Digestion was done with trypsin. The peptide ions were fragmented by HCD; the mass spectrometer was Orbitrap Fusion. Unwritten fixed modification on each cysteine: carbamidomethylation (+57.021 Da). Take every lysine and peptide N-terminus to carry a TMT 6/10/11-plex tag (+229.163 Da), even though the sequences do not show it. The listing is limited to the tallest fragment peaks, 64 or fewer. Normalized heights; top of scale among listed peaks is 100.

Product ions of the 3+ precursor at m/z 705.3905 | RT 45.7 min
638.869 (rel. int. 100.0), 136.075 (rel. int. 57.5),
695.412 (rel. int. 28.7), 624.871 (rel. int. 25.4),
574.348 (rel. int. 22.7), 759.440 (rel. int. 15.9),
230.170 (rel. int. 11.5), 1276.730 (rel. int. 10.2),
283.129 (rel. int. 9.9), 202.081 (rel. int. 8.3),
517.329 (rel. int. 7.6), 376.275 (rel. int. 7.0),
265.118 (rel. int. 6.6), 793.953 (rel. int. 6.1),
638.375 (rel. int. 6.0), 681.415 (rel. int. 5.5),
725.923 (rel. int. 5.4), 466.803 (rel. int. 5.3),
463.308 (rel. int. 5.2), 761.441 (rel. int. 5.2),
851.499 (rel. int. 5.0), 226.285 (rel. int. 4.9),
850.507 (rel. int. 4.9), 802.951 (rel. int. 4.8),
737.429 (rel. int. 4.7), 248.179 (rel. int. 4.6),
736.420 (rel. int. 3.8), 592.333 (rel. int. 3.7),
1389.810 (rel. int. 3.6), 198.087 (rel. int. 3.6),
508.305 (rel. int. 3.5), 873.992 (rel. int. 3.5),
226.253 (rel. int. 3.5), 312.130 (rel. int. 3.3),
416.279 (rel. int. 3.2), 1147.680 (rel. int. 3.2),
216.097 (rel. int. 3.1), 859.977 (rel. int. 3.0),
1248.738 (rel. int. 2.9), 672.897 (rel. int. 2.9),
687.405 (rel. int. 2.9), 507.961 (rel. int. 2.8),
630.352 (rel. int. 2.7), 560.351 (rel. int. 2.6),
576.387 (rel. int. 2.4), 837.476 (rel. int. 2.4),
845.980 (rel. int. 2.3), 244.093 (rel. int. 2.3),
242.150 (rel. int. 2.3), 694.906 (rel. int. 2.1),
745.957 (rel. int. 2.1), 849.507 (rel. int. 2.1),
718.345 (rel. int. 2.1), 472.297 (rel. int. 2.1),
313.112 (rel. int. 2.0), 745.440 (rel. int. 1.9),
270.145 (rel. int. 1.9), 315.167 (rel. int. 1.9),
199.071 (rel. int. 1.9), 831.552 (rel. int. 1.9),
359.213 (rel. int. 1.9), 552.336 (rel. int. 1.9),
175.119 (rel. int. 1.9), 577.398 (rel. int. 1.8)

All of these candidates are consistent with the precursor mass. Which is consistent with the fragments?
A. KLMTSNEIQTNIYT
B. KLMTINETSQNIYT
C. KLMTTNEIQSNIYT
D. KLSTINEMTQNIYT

The answer is C. Count the b and y ions that match: 6 for A, 8 for B, 14 for C and 3 for D.

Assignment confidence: 99%
Annotated peaks:
  136.075 imm(Y)
  198.087 internal-TN-H2O
  202.081 internal-SN
  216.097 internal-TN
  230.170 cleaved tag
  242.150 internal-IQ
  244.093 internal-NE
  265.118 y2-H2O
  283.129 y2
  315.167 internal-SNI
  416.279 b3++
  466.803 b4++
  517.329 b5++
  574.348 b6++
  630.352 b7-NH3++
  638.869 b7++
  695.412 b8++
  759.440 b9++
  793.953 b10-H2O++
  802.951 b10++
  831.552 b3
  859.977 b11++
  1147.680 b6
  1248.738 a7
  1276.730 b7
  1389.810 b8